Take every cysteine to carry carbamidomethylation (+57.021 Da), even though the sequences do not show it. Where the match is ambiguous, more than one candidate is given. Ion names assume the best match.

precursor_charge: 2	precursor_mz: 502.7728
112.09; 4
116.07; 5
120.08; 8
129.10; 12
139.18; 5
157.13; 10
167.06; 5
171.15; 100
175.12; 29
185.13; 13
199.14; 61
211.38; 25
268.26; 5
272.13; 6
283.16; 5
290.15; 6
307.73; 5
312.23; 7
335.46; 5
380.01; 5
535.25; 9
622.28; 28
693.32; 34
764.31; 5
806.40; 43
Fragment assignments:
y1 175.12
y2 290.15
y5 535.25
y6 622.28
y7 693.32
y8 806.40
b2 199.14
b3 312.23
a2 171.15
internal IA-CO 157.13
internal IA 185.13
imm R-NH3 112.09
Suggested sequence: VVIASGTSN[+0.9840]R (probable)
Precursor mass error: +1.2 ppm
Intensity explained: 78%
Bond coverage: 6 of 9
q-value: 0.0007
From protein: Ribosomal silencing factor RsfS (rsfS, Q0KD63)
Location: 37-46
Measured neutral mass: 1003.531 Da

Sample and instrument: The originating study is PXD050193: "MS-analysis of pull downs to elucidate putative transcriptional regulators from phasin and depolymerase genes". Material from Cupriavidus necator H16 was analysed. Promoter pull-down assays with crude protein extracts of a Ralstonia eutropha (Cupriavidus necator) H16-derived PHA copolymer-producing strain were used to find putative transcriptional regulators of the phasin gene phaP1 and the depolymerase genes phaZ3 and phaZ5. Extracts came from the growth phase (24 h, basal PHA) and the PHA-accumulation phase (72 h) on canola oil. Experimental condition: strain: Re2058/pCB113 (derived from H16); material: promoter pull-down eluate from crude protein extract; medium: mineral salts medium with canola oil and urea; treatment: promoter DNA pull-down. The protease used was trypsin. Instrument of acquisition: Q Exactive HF. Fragment m/z values are singly charged equivalents where a charge could be assigned, and as recorded otherwise.